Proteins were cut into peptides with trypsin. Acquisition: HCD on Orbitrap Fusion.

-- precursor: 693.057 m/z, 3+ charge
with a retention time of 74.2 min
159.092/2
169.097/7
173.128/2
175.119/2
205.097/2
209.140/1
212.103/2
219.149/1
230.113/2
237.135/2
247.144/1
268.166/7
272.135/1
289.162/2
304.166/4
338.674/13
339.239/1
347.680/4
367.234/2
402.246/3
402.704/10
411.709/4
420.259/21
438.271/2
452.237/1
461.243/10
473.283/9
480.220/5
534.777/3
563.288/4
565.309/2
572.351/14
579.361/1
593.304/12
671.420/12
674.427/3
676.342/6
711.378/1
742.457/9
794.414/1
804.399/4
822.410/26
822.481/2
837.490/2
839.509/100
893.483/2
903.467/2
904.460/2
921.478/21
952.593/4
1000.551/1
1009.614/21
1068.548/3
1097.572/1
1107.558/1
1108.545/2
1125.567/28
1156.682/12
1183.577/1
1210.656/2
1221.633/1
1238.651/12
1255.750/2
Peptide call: no peptide assigned